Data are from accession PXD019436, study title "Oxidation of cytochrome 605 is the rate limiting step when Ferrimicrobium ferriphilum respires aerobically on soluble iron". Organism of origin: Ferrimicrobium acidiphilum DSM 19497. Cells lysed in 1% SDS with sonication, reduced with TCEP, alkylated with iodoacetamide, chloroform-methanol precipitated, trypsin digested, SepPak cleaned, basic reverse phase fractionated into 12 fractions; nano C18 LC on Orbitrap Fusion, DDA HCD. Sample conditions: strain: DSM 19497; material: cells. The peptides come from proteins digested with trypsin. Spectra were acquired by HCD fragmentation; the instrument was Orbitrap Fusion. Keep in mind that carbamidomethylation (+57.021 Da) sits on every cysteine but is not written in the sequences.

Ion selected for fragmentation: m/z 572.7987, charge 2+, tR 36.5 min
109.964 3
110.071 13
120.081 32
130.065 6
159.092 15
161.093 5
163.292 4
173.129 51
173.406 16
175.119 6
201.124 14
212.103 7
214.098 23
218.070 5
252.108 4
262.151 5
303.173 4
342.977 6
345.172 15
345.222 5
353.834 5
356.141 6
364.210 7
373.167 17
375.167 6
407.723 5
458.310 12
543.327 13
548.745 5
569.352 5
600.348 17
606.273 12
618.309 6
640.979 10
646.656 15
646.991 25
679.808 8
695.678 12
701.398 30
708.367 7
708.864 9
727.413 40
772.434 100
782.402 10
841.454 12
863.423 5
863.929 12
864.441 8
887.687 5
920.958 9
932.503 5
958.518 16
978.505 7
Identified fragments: y1 = 175.119, y2 = 262.151, y5 = 543.327, y6 = 600.348, y7 = 701.398, y8 = 772.434, y9 = 958.518, b2 = 373.167, a2 = 345.172, imm W = 159.092
Peptide: WWATGPLASR (confidence 0.99)
PTMs: none
Formula: C54H77N15O13
Theoretical neutral mass: 1143.5825 Da
Precursor mass error: +0.3 ppm
Backbone bonds with an ion: 7 of 9
From protein: Uncharacterized protein (FEAC_12530, A0A0D8FVE6)
Neutral mass: 1143.583 Da
Stretches of unproven order: P6-A8